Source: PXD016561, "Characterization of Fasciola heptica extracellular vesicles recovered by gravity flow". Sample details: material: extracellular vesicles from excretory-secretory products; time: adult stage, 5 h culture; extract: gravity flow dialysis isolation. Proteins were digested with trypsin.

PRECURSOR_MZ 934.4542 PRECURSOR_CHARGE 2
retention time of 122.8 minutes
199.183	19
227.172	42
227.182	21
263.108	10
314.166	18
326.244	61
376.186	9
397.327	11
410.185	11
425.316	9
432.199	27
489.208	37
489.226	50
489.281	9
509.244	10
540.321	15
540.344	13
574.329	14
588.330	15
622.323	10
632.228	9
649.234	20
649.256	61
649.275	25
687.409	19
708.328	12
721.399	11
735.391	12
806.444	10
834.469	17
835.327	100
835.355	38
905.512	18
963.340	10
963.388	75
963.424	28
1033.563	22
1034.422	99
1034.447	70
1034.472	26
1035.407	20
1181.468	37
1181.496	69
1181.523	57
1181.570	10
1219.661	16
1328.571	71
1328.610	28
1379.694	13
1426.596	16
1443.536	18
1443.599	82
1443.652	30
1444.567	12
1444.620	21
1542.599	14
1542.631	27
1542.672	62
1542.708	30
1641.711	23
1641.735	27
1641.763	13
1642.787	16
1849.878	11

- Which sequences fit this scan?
  LIVVDFFAQWC[Carbamidomethyl]GPC[Carbamidomethyl]R
Estimated confidence: 99%

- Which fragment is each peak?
  a2+ at 199.183, b2+ at 227.172, b3+ at 326.244, b4+ at 425.316, y3+ at 432.199, y4+ at 489.226, internal-VDFF at 509.244, b5+ at 540.344, y5-NH3+ at 632.228, y5+ at 649.256, b6+ at 687.409, b7+ at 834.469, y6+ at 835.327, b8+ at 905.512, y7+ at 963.388, b9+ at 1033.563, y8+ at 1034.422, y9+ at 1181.496, b10+ at 1219.661, y10+ at 1328.571, b11+ at 1379.694, y11+ at 1443.599, y12+ at 1542.672, y13+ at 1641.735

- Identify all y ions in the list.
  y3, y4, y5, y6, y7, y8, y9, y10, y11, y12 and y13.

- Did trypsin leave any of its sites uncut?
  None present.

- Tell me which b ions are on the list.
  b2, b3, b4, b5, b6, b7, b8, b9, b10 and b11.

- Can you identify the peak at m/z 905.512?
  Peak m/z 905.512 -> b8+: the first 8 residues (LIVVDFFA), charge 1+.